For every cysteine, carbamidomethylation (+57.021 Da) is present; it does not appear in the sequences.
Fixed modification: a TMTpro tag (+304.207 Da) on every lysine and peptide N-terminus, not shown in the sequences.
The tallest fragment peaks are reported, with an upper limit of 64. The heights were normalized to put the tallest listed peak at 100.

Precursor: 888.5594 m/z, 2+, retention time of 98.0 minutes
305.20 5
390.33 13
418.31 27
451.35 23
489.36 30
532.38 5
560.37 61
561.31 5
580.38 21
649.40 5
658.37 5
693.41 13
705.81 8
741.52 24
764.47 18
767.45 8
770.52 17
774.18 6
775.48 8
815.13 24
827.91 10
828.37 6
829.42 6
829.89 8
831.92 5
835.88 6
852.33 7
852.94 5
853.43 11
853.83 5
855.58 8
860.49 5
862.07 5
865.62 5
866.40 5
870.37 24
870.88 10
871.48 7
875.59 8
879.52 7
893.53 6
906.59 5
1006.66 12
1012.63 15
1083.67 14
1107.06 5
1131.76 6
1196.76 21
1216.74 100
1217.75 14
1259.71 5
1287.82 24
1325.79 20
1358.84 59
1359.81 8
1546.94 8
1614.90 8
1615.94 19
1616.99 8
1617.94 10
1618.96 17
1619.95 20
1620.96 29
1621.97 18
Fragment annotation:
451.35,y1 +K
580.38,y2 +E
693.41,y3 +I
764.47,y4 +A
893.53,y5 +E
1006.66,y6 +I
1216.74,y8 +PL
1287.82,y9 +A
1358.84,y10 +A
418.31,b1 +I
489.36,b2 +A
560.37,b3 +A
770.52,b5 +PL
1012.63,b7 +IE
1083.67,b8 +A
1196.76,b9 +I
1325.79,b10 +E
875.59,y5-H2O
865.62,b6-H2O
390.33,a1
532.38,a3
855.58,a6
879.52,precursor-H2O 2+
561.31,b3 isotope
1217.75,y8 isotope
1359.81,y10 isotope
Leading candidate: IAAPLIEAIEK (0.99)
Mods: only the fixed ones
Molecular formula: C70[13C]14H144N14[15N]4O22
Theoretical neutral mass: 1775.1054 Da
Explained intensity: 60%
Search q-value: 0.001
Taxon: Streptomyces formicae
Observed mass: 1775.104 Da

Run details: The sample was obtained from Streptomyces formicae. Experimental condition: material: whole-cell biomass; medium: SFM agar; time: 5 days growth. Digestion protease: trypsin. How were the spectra acquired? On Orbitrap Eclipse, using CID. MS2 resolution: low (0.5 m/z tolerance).